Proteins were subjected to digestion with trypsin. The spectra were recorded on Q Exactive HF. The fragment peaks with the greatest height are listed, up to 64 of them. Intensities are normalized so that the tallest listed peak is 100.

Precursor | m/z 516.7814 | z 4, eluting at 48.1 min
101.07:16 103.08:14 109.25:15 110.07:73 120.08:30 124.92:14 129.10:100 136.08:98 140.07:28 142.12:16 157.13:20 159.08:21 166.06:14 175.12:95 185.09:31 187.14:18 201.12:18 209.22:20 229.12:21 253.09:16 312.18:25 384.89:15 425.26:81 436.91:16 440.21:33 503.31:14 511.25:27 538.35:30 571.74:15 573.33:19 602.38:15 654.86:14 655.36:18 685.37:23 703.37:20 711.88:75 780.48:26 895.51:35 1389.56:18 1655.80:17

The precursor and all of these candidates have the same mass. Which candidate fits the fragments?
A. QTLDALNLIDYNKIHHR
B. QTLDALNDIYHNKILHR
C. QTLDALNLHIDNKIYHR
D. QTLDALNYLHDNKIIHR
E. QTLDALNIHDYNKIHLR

D, which is QTLDALNYLHDNKIIHR. b and y ions matched: 5 for A, 8 for B, 5 for C, 10 for D and 7 for E.

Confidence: near certain
Interpreted peaks: a1 (101.07), immonium H (110.07), immonium Y (136.08), y1 (175.12), internal LD-CO (201.12), internal LD (229.12), internal HD (253.09), y2 (312.18), y3 (425.26), y10³⁺ (436.91), b4-H2O (440.21), b5-H2O (511.25), y4 (538.35), y9²⁺ (573.33), y10²⁺ (654.86), y10²⁺ iso1 (655.36), y11-NH3²⁺ (703.37), y11²⁺ (711.88), y6 (780.48), y7 (895.51)